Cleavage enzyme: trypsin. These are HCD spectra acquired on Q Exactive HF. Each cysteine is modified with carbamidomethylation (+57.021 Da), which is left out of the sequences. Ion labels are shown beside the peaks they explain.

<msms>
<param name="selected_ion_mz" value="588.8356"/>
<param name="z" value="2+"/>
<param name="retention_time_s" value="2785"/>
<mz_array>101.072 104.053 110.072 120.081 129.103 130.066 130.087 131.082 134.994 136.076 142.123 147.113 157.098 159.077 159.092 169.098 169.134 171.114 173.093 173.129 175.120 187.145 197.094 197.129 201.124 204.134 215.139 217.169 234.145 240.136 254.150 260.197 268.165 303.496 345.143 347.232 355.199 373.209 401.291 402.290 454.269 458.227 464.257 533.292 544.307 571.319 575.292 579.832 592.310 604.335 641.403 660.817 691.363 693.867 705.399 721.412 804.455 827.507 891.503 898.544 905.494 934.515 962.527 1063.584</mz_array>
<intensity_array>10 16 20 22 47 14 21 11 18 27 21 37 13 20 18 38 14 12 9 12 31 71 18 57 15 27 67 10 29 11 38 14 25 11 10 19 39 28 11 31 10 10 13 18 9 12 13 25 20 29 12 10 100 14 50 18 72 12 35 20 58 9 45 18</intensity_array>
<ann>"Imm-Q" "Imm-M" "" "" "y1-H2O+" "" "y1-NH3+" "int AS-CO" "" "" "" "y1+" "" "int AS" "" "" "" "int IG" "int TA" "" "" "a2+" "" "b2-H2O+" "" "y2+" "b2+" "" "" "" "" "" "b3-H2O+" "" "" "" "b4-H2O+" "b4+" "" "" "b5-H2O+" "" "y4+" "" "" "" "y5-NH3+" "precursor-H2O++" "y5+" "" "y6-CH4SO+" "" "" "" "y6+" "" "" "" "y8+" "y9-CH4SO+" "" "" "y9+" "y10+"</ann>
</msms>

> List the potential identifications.
LTASVIQM[+15.9949]IGK - very high, 99%

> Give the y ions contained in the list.
y1, y2, y4, y5, y6, y8, y9 and y10.